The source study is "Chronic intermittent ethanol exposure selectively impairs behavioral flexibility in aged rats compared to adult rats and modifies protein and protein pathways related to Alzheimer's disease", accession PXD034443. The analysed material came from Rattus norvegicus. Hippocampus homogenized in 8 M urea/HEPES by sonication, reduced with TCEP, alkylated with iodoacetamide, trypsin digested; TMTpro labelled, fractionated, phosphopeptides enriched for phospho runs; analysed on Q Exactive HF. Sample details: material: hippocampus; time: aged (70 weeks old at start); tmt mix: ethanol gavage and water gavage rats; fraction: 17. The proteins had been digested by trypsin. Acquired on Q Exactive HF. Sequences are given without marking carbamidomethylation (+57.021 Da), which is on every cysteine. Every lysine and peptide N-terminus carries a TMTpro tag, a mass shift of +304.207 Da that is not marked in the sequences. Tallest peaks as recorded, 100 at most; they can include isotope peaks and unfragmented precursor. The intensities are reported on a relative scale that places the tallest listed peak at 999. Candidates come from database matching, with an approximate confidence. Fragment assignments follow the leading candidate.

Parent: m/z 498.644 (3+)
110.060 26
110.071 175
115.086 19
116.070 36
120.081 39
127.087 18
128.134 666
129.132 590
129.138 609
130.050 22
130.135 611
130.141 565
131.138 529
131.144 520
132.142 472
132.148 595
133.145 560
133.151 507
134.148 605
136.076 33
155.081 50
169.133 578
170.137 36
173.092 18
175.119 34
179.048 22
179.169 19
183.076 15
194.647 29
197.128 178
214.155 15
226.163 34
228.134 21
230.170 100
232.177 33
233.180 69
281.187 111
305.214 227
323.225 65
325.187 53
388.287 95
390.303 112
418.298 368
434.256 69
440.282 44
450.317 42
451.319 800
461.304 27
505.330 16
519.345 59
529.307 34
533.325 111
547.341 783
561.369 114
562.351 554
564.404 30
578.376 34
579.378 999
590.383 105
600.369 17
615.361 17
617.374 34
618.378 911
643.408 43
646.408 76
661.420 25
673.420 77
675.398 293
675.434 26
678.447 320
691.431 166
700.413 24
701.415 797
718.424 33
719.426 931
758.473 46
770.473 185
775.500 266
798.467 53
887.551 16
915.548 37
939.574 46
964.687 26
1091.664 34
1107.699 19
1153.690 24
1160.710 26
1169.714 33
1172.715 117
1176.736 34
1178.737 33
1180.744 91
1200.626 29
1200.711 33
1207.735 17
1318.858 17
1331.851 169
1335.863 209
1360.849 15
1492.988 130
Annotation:
451.319  y1 +K
226.163  y1++
579.378  y2 +Q
678.447  y3 +V
775.500  y4 +P
418.298  b1 +L
547.341  b2 +E
618.378  b3 +A
719.426  b4 +T
915.548  b6 +PV
561.369  y2-H2O
562.351  y2-NH3
661.420  y3-NH3
758.473  y4-NH3
600.369  b3-H2O
701.415  b4-H2O
798.467  b5-H2O
390.303  a1
519.345  a2
590.383  a3
691.431  a4
887.551  a6
155.081  AT-H2O internal
169.133  PV-CO internal
173.092  AT internal
197.128  PV internal
228.134  VQ internal
325.187  PVQ internal
305.214  cleaved tag
128.134  reporter ion
129.132  reporter ion
129.138  reporter ion
130.135  reporter ion
130.141  reporter ion
131.138  reporter ion
131.144  reporter ion
132.142  reporter ion
132.148  reporter ion
133.145  reporter ion
133.151  reporter ion
134.148  reporter ion
170.137  PV-CO internal isotope
Candidates, best first: {"LEATPVQK": "confident"}
Modified residues: only the fixed ones
Chemical formula: C55[13C]14H118N12[15N]4O19
Share of listed intensity explained: 82%
Species: Rattus norvegicus
Observed mass: 1492.910 Da
Residues the ladder does not order: none